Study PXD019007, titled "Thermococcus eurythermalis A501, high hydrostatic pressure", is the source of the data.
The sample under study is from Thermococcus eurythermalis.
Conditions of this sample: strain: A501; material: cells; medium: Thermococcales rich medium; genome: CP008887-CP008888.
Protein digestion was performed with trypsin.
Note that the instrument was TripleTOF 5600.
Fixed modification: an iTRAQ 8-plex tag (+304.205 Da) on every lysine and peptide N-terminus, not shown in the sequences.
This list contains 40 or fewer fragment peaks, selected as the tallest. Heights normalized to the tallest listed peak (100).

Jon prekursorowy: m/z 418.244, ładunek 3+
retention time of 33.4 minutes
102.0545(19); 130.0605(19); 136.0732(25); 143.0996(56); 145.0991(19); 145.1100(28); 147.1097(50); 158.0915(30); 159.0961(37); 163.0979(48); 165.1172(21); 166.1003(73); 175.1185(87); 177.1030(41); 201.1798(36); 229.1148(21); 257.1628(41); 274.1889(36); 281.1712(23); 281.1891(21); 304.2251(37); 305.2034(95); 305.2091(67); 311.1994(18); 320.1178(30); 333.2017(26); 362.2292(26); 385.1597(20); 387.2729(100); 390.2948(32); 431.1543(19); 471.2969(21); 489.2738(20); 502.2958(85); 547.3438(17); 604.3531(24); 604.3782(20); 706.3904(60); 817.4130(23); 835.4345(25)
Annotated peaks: 175.1185 = y1 +R | 274.1889 = y2 +V | 387.2729 = y3 +L | 502.2958 = y4 +D | 706.3904 = y6 +GF | 835.4345 = y7 +E | 547.3438 = b2 +LE | 604.3531 = b3 +G | 158.0915 = y1-NH3 | 257.1628 = y2-NH3 | 817.4130 = y7-H2O | 390.2948 = a1 | 102.0545 = Imm-E
Proposed peptide: LEGFDLVR
Assignment confidence: very high, 99%
Modified residues: only the fixed ones
Monoisotopic mass: 1251.7130 Da
Explained intensity: 39%
Bonds covered: 7 of 7
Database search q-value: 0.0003
Precursor neutral mass: 1251.710 Da